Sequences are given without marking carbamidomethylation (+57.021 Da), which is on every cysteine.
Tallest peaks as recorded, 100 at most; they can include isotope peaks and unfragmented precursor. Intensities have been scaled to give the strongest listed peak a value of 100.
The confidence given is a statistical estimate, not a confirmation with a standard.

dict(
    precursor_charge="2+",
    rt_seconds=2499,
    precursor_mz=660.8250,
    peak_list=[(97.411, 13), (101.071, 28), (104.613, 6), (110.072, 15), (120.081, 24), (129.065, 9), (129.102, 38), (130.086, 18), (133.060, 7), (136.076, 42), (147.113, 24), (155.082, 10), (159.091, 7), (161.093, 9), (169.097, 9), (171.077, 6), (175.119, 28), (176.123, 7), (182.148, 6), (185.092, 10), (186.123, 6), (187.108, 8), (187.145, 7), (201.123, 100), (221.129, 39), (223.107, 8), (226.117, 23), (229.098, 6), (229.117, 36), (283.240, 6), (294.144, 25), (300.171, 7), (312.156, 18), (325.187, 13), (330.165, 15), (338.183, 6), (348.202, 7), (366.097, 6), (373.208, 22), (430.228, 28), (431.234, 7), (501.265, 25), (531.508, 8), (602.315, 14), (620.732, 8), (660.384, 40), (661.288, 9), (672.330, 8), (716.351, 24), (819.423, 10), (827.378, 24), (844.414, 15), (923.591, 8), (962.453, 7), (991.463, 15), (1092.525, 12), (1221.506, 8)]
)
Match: DITFQNTAGPEK, 99%
Modifications: none; Share of listed intensity explained: 54%; Bond coverage: 9 of 11; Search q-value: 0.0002; Residues whose order the peaks leave open: D1-I2, P10-E11
Peak annotations:
101.071 imm. Q
120.081 imm. F
129.065 internal-AG
129.102 y(1)-18
130.086 y(1)-17
147.113 y(1)
155.082 internal-GP
201.123 a(2)
226.117 internal-AGP
229.117 b(2)
312.156 b(3)-18
330.165 b(3)
373.208 y(3)
430.228 y(4)
431.234 y(4) 13C
501.265 y(5)
602.315 y(6)
716.351 y(7)
827.378 y(8)-17
844.414 y(8)
1092.525 y(10)

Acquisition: Proteins were digested with trypsin. The fragmentation method was HCD, and the measurements were made on Q Exactive.